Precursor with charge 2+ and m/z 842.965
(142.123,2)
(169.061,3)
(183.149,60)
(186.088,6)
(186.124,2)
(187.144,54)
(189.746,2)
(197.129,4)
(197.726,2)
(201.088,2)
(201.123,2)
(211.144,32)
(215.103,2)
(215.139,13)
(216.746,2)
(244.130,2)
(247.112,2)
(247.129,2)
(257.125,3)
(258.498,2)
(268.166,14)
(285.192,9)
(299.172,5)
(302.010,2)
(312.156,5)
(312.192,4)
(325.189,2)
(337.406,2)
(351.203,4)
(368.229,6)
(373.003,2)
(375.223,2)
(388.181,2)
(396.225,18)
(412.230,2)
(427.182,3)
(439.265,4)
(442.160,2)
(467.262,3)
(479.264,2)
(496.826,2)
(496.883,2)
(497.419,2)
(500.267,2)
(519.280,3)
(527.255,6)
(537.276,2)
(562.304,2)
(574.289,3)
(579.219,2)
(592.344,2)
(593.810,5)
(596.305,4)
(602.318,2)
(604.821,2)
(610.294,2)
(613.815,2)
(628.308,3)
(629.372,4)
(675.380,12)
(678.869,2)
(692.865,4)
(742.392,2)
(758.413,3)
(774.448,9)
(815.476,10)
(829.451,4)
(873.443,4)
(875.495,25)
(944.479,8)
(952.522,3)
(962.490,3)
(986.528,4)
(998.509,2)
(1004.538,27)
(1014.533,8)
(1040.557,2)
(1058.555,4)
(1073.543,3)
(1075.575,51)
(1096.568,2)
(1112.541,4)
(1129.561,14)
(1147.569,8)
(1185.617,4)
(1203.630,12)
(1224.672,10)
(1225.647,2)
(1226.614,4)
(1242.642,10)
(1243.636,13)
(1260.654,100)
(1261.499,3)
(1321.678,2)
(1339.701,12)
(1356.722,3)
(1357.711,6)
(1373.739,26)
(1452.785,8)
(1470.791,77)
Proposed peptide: TIPLGQAETVRSGKDL (high)
Modifications: none
Molecular formula: C72H125N21O25
Matched intensity: 74%
Bonds covered: 12 of 15
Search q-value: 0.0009
Species: Caenorhabditis elegans
Neutral mass: 1683.915 Da
Residues the ladder does not order: T1-I2, S12-G13, D15-L16
Explained peaks:
  247.13 y(2) +DL
  375.22 y(3) +K
  519.28 y(5) +SG
  675.38 y(6) +R
  774.45 y(7) +V
  875.50 y(8) +T
  1004.54 y(9) +E
  1075.58 y(10) +A
  1203.63 y(11) +Q
  602.32 y(11) 2+
  1260.65 y(12) +G
  1373.74 y(13) +L
  1470.79 y(14) +P
  215.14 b(2) +TI
  312.19 b(3) +P
  986.53 y(9)-H2O
  1058.56 y(10)-NH3
  1185.62 y(11)-H2O
  593.81 y(11)-NH3 2+
  1242.64 y(12)-H2O
  1243.64 y(12)-NH3
  1356.72 y(13)-NH3
  1452.79 y(14)-H2O
  197.13 b(2)-H2O
  592.34 b(6)-H2O
  187.14 a(2)
  183.15 internal IP-CO
  186.09 internal GQ
  186.12 internal GK
  201.09 internal AE
  201.12 internal TV
  211.14 internal IP
  244.13 internal KD
  257.13 internal GQA
  268.17 internal PLG
  299.17 internal LGQ
  388.18 internal SGKD
  396.23 internal PLGQ
  467.26 internal PLGQA
  596.31 internal PLGQAE

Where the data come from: Species: Caenorhabditis elegans. The sample: strain: syp-4::ha(ie29); gfp::cosa-1(meIs8); genotype: HA-tagged SYP-4, GFP-tagged COSA-1; material: meiotic nuclei from germline; time: young adult (48 hours after L1); medium: peptone-enriched nematode growth medium with E. coli OP50; treatment: bait: anti-HA antibody (SYP-4::HA); extract: anti-HA immunoprecipitation, in-gel digestion. Proteins were cut into peptides with chymotrypsin.